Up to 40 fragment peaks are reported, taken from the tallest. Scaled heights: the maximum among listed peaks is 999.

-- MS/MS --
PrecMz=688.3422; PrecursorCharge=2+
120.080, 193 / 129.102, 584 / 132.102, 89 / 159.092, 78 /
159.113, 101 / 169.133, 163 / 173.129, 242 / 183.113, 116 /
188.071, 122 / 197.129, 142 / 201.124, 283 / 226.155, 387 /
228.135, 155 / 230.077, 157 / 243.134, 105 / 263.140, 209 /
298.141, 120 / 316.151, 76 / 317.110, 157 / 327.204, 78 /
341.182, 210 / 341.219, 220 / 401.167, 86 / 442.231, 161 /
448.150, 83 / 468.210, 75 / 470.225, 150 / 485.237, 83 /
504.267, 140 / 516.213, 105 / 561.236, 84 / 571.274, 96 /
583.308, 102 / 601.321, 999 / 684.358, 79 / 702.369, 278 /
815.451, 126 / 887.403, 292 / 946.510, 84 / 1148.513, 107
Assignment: LSDNMLTPKDEL (99%)
Mods: none | Molecular formula: C58H98N14O22S | Calculated monoisotopic mass: 1374.6701 Da | Error: -0.2 ppm | From protein: Complex I-B14.7 (nduf-11, Q17512) | Species: Caenorhabditis elegans | Observed mass: 1374.670 Da | Cleavage: one end was not made by the enzyme
Peak identities: 132.10: y1; 173.13: a2; 183.11: b2-H2O; 201.12: b2; 226.16: int PK; 230.08: int DN; 243.13: y2-H2O; 298.14: b3-H2O; 316.15: b3; 317.11: int SDN; 327.20: int TPK; 341.18: int PKD; 442.23: int TPKD; 448.15: int SDNM; 470.23: int PKDE; 504.27: y4; 561.24: b5; 583.31: y5-H2O; 601.32: y5; 684.36: y6-H2O; 702.37: y6; 815.45: y7

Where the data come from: Species: Caenorhabditis elegans. Recorded for this sample: strain: syp-4::ha(ie29); gfp::cosa-1(meIs8); genotype: HA-tagged SYP-4, GFP-tagged COSA-1; material: meiotic nuclei from germline; time: young adult (48 hours after L1); medium: peptone-enriched nematode growth medium with E. coli OP50; treatment: bait: anti-HA antibody (SYP-4::HA); extract: anti-HA immunoprecipitation, in-gel digestion. Enzyme used for proteolysis: chymotrypsin.